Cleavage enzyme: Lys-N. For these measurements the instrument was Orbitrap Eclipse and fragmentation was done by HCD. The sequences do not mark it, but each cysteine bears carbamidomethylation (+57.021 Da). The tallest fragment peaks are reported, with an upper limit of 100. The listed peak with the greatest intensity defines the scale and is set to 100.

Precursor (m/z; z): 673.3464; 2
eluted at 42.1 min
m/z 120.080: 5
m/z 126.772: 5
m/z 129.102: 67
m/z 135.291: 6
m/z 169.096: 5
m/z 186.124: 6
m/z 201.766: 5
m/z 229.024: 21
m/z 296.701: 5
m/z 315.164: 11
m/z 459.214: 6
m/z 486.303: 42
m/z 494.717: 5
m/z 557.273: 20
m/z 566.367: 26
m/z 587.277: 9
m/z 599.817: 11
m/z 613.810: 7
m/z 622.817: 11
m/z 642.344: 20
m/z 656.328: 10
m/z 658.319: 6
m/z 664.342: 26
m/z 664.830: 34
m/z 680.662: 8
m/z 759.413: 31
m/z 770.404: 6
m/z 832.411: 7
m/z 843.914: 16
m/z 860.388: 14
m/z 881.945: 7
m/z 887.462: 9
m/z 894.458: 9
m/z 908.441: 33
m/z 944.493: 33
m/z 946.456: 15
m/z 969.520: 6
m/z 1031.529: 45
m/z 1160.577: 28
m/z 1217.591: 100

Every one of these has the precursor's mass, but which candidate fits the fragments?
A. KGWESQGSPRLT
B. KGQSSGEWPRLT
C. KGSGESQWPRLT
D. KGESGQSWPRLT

Option D, KGESGQSWPRLT.

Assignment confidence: 99%
Ions assigned: 486.303 = y4+ | 759.413 = y6+ | 887.462 = y7+ | 944.493 = y8+ | 1031.529 = y9+ | 1160.577 = y10+ | 1217.591 = y11+ | 186.124 = b2+ | 315.164 = b3+ | 459.214 = b5+ | 587.277 = b6+ | 860.388 = b8+ | 557.273 = b10++ | 613.810 = b11++ | 169.096 = b2-NH3+ | 664.342 = precursor-H2O++ | 664.830 = precursor-NH3++